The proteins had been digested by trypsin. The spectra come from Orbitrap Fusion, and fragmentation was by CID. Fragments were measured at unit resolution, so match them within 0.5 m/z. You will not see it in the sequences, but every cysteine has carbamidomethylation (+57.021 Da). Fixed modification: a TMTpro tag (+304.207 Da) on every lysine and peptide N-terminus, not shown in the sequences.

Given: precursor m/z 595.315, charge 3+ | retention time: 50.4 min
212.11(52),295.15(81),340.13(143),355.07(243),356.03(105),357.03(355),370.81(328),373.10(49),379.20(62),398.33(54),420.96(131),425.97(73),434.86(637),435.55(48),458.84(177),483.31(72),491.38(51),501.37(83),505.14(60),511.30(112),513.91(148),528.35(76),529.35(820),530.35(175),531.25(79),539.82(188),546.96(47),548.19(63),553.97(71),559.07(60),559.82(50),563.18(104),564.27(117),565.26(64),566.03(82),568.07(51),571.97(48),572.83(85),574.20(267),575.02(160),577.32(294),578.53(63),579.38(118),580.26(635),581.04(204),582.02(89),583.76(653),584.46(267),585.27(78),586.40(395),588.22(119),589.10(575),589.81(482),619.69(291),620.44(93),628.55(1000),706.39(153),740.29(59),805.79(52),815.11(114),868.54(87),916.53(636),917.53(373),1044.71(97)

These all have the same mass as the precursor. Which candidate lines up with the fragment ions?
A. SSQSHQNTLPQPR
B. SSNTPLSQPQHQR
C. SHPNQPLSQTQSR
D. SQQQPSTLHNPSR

Choice C, SHPNQPLSQTQSR.

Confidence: firm
Ion assignments: 370.81 b4++ | 434.86 b5++ | 458.84 y8++ | 483.31 b6++ | 491.38 y4+ | 501.37 a2+ | 511.30 b2-H2O+ | 513.91 y9-H2O++ | 529.35 b2+ | 530.35 b2+ isotope | 539.82 b7++ | 580.26 y10++ | 583.76 b8++ | 628.55 y11++ | 706.39 y6+ | 740.29 b4+ | 805.79 b12++ | 868.54 b5+ | 916.53 y8+ | 917.53 y8+ isotope | 1044.71 y9+